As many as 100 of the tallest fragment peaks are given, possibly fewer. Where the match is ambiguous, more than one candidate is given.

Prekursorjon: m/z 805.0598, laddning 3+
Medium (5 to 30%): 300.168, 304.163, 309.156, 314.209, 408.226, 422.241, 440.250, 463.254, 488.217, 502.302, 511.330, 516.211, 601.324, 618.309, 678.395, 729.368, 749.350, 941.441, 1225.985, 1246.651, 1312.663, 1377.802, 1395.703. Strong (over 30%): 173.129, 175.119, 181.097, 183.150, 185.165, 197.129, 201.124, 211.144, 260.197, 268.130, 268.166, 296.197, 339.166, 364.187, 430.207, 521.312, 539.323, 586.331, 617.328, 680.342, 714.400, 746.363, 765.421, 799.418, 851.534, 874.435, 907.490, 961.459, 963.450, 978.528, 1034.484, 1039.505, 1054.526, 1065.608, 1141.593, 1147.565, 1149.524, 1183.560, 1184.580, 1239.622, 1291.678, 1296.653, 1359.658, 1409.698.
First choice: VGAPTIPDSCLPLGMSQEDNQLK (0.90)
Modifications: none; Monoisotopic mass: 2412.1665 Da; Matched intensity: 27%; Cleavages seen: 10 of 22; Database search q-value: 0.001; From protein: Polyribonucleotide 5'-hydroxyl-kinase Clp1 (Clp1, Q99LI9); Protein's organism: Mus musculus; Measured neutral mass: 2412.158 Da; Stretches of unproven order: V1-I6, P7-C10, P12-L13, G14-M15, N20-Q21, L22-K23
Assignments: y8+ = 961.46, y10+ = 1149.52, b6+ = 539.32, y12+ = 1359.66, y6+ = 746.36, b11+ = 1054.53, y2+ = 260.20, b6-H2O+ = 521.31, int. PLG = 268.17, y7+ = 874.44, y12++ = 680.34, y5+ = 617.33, b10+ = 941.44, b13-H2O+ = 1246.65, int. PDSCL = 516.21, y4+ = 502.30, b5-H2O+ = 408.23

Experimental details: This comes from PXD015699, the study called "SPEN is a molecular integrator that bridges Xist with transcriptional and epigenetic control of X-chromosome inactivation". Taxonomy: Mus musculus. Digestion enzyme: trypsin. Acquired on Q Exactive HF-X with HCD.